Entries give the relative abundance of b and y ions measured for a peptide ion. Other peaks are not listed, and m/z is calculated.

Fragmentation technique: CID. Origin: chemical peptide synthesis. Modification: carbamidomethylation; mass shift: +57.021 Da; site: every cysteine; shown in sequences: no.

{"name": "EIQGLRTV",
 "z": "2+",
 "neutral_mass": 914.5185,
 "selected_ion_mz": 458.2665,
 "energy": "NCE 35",
 "mz_values": [219.134,243.134,337.203,371.193,375.235,393.745,399.727,428.214,488.319,541.298,545.341,673.399,697.399,798.447],
 "intensity_values": [0.11,0.07,0.24,0.07,1.00,0.01,0.08,0.02,0.06,0.04,0.50,0.20,0.04,0.02],
 "assignment": ["y2","b2","y6 2+","b3","y3","y7 2+","b7 2+","b4","y4","b5","y5","y6","b6","b7"]}

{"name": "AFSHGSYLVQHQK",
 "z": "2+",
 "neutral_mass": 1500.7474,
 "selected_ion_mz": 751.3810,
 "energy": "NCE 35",
 "mz_values": [275.171,376.724,412.230,443.204,458.256,500.225,501.772,530.283,540.289,545.769,587.257,598.812,614.299,639.357,642.328,678.328,715.862,863.405,915.505,962.473,1002.537,1059.558,1090.532,1196.617,1227.591,1283.649,1355.649],
 "intensity_values": [0.08,0.02,0.23,0.14,0.01,0.12,0.02,0.04,0.21,0.01,0.17,0.75,0.13,0.34,0.97,0.84,0.31,0.39,0.26,0.55,0.32,1.00,0.44,0.07,0.31,0.07,0.13],
 "assignment": ["y2","y6 2+","y3","b4","y7 2+","b5","y8 2+","y9 2+","y4","b10 2+","b6","y10 2+","b11 2+","y5","y11 2+","b12 2+","y12 2+","b8","y7","b9","y8","y9","b10","y10","b11","y11","b12"]}

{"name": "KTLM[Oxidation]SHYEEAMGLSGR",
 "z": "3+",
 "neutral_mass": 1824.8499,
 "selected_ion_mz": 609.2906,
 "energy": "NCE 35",
 "mz_values": [175.119,216.632,230.150,232.140,245.143,289.154,310.663,319.172,343.234,346.181,357.684,432.257,439.215,475.224,489.278,490.269,503.737,556.756,568.258,577.301,603.777,620.318,625.285,668.801,669.297,691.356,697.808,714.360,742.319,754.350,797.866,798.861,820.398,849.385,877.424,949.441,1006.466,1112.504,1206.546,1336.595],
 "intensity_values": [0.05,0.02,0.02,0.04,0.01,0.02,0.03,0.17,0.06,0.02,0.07,0.18,0.13,0.04,1.00,0.34,0.42,0.18,0.57,0.39,0.01,0.57,0.04,0.10,0.61,0.38,0.18,0.25,0.13,0.20,0.10,0.26,0.33,0.80,0.07,0.22,0.02,0.06,0.02,0.01],
 "assignment": ["y1","y4 2+","b2","y2","y5 2+","b5 2+","y6 2+","y3","b3","y7 2+","b6 2+","y4","b7 2+","y9 2+","y5","b4","b8 2+","y10 2+","b9 2+","b5","b10 2+","y6","y11 2+","y12 2+","b11 2+","y7","b12 2+","b6","y13 2+","b13 2+","b14 2+","y14 2+","y8","y15 2+","b7","y9","b8","y10","b10","y12"]}

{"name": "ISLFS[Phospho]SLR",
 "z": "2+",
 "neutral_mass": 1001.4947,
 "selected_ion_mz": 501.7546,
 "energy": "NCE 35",
 "mz_values": [175.119,201.123,288.203,314.207,345.155,401.697,445.213,461.276,542.233,689.302,802.386,828.390,889.418],
 "intensity_values": [0.06,0.38,0.14,0.13,0.01,0.57,0.18,0.26,0.60,0.98,1.00,0.01,0.29],
 "assignment": ["y1","b2","y2","b3","y5 2+","y6 2+","y7 2+","b4","y4","y5","y6","b7","y7"]}

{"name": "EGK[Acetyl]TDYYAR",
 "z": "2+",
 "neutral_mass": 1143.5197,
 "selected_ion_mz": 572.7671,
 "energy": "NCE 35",
 "mz_values": [175.119,229.616,246.156,357.177,394.682,409.219,450.193,458.225,479.735,485.711,508.246,687.310,736.315,788.357,899.378,970.415,1015.484],
 "intensity_values": [0.10,0.04,0.46,0.20,0.03,0.70,0.01,0.11,0.17,0.02,0.09,0.82,0.04,1.00,0.04,0.02,0.02],
 "assignment": ["y1","b4 2+","y2","b3","y6 2+","y3","b7 2+","b4","y7 2+","b8 2+","y8 2+","y5","b6","y6","b7","b8","y8"]}

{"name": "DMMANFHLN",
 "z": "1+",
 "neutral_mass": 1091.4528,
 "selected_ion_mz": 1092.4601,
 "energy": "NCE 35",
 "mz_values": [383.204,530.272,644.315,710.264,715.352,846.393,847.323,960.407,977.433],
 "intensity_values": [0.07,0.03,0.04,0.08,0.05,0.08,0.51,1.00,0.17],
 "assignment": ["y3","y4","y5","b6","y6","y7","b7","b8","y8"]}

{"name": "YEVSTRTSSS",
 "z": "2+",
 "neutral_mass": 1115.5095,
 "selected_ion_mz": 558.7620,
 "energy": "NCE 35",
 "mz_values": [193.082,280.114,293.113,363.175,381.162,392.182,412.709,462.725,479.214,506.241,537.263,580.261,638.310,725.342,736.362,824.411,837.410,924.442,953.453],
 "intensity_values": [0.05,0.01,0.92,0.01,0.05,0.21,0.06,0.06,0.06,0.20,0.18,0.02,0.13,0.90,0.10,1.00,0.07,0.14,0.04],
 "assignment": ["y2","y3","b2","y7 2+","y4","b3","y8 2+","b8 2+","b4","b9 2+","y5","b5","y6","y7","b6","y8","b7","b8","y9"]}

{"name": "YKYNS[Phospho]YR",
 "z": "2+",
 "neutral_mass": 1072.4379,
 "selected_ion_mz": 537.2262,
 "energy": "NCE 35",
 "mz_values": [175.119,292.166,310.115,338.182,368.639,391.647,450.170,455.229,505.181,569.272,619.224,736.270,782.287,899.333,910.382],
 "intensity_values": [0.09,0.82,0.02,0.71,0.03,0.03,0.06,0.46,0.70,0.08,0.15,0.04,1.00,0.05,0.02],
 "assignment": ["y1","b2","y4 2+","y2","b5 2+","y5 2+","b6 2+","b3","y3","b4","y4","b5","y5","b6","y6"]}

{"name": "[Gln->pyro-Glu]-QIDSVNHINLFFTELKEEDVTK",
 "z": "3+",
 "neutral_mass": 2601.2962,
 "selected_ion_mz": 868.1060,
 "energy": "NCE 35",
 "mz_values": [248.160,340.150,347.229,360.674,424.722,427.182,445.722,462.256,481.264,502.743,526.251,545.785,559.285,591.298,596.309,632.820,640.294,669.843,706.354,720.341,743.377,756.878,777.353,799.919,821.399,848.436,856.941,877.941,890.437,913.483,941.989,961.520,982.012,1004.480,1006.510,1039.034,1071.031,1088.568,1090.563,1117.564,1128.545,1132.084,1178.079,1189.597,1191.610,1228.603,1264.632,1338.679,1411.700,1485.747,1512.748,1598.831,1641.791,1712.874,1754.875],
 "intensity_values": [0.03,0.05,0.23,0.02,0.06,0.11,0.02,0.13,0.13,0.05,0.03,0.02,0.15,0.15,0.16,0.11,0.02,0.11,0.05,0.57,0.16,0.05,0.27,0.10,0.02,0.52,0.15,0.02,0.22,0.45,0.02,0.35,0.53,0.32,0.20,0.75,0.22,0.09,0.23,0.72,1.00,0.04,0.04,0.02,0.31,0.09,0.53,0.20,0.21,0.06,0.04,0.02,0.13,0.03,0.13],
 "assignment": ["y2","b3","y3","y6 2+","y7 2+","b4","b8 2+","y4","y8 2+","b9 2+","b5","y9 2+","b10 2+","y5","y10 2+","b11 2+","b6","y11 2+","b12 2+","y6","y12 2+","b13 2+","b7","y13 2+","b14 2+","y7","y14 2+","b15 2+","b8","y15 2+","b16 2+","y8","y16 2+","b9","b17 2+","y17 2+","b18 2+","y18 2+","y9","b10","b19 2+","y19 2+","b20 2+","y20 2+","y10","b21 2+","b11","y11","b12","y12","b13","y13","b14","y14","b15"]}

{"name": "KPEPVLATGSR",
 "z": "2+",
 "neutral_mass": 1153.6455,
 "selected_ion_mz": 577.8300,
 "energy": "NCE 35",
 "mz_values": [226.155,319.172,355.198,400.735,420.220,447.258,465.256,491.257,513.783,551.319,604.341,664.403,703.410,735.440,800.462,929.505,980.541,1026.558],
 "intensity_values": [0.18,0.04,0.11,0.16,0.07,0.02,0.04,0.11,0.28,0.02,0.09,0.04,0.04,0.02,1.00,0.60,0.02,0.39],
 "assignment": ["b2","y3","b3","y8 2+","y4","b9 2+","y9 2+","y5","y10 2+","b5","y6","b6","y7","b7","y8","y9","b10","y10"]}

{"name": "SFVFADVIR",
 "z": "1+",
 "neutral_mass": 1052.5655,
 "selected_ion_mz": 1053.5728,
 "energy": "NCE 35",
 "mz_values": [334.176,387.271,481.245,502.298,552.282,573.336,667.309,720.404,766.377,819.472,879.461,966.541],
 "intensity_values": [0.13,1.00,0.01,0.21,0.14,0.10,0.29,0.71,0.27,0.14,0.09,0.09],
 "assignment": ["b3","y3","b4","y4","b5","y5","b6","y6","b7","y7","b8","y8"]}

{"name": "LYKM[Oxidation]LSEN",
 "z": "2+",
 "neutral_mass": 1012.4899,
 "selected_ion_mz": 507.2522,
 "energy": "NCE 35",
 "mz_values": [262.103,277.155,349.135,405.250,441.225,450.710,462.219,552.285,609.255,665.369,737.350,752.401,881.444,900.413],
 "intensity_values": [0.09,0.44,0.28,0.06,0.38,0.12,0.09,0.03,0.03,0.59,1.00,0.25,0.25,0.12],
 "assignment": ["y2","b2","y3","b3","b7 2+","y7 2+","y4","b4","y5","b5","y6","b6","b7","y7"]}